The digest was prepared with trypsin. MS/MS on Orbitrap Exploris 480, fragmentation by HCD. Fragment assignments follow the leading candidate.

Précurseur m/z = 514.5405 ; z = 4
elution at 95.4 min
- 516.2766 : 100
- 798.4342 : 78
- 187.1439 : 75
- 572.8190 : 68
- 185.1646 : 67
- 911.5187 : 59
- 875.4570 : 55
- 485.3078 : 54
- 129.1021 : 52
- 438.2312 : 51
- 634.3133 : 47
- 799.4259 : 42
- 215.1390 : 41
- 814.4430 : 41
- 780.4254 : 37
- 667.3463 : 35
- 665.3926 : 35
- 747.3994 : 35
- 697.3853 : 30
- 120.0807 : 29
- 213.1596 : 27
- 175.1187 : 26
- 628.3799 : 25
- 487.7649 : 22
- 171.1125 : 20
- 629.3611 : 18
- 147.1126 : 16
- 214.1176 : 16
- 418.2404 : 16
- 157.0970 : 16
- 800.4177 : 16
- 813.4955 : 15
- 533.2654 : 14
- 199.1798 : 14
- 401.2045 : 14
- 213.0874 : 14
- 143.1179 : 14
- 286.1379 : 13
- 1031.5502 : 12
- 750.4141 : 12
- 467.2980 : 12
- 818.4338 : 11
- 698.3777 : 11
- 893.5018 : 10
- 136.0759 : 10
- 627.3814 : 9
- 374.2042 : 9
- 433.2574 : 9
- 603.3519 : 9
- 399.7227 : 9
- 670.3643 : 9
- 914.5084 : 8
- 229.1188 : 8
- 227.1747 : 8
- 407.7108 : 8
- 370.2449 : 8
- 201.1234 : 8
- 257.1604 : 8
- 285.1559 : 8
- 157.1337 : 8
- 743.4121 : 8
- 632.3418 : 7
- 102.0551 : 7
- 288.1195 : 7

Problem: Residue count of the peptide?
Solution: Length: 20 residues.

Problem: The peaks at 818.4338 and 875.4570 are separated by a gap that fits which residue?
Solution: Subtraction gives 57.0232, which matches the residue mass of glycine (G) (57.0215).

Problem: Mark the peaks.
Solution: y1+ = 175.12, y3+ = 418.24, y4+ = 533.27, y5+ = 634.31, y6+ = 747.40, y6++ = 374.20, y7+ = 818.43, y8+ = 875.46, y8++ = 438.23, y9++ = 487.76, y10+ = 1031.55, y10++ = 516.28, y11++ = 572.82, y12++ = 629.36, b5+ = 485.31, b7+ = 697.39, b8+ = 798.43, b8++ = 399.72, b9+ = 911.52, y7-H2O+ = 800.42, y7-NH3++ = 401.20, b5-H2O+ = 467.30, b8-H2O+ = 780.43, b9-H2O+ = 893.50, internal GV-CO = 129.10, internal LG-CO = 143.12, internal GV = 157.10, internal LG = 171.11, internal TL-CO = 187.14, internal LL-CO = 199.18, internal SL = 201.12, internal PD = 213.09, internal GVG = 214.12, internal TL = 215.14, internal LL = 227.17, internal GVGA = 285.16

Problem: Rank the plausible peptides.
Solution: KGVSLPDTLLGVGALTDKDR - 0.99

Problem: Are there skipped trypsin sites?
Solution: Total missed: 2 (after K1 and K18).

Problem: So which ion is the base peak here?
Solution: m/z 516.2766 is due to y10++, that is, the last 10 residues (GVGALTDKDR), charge 2+.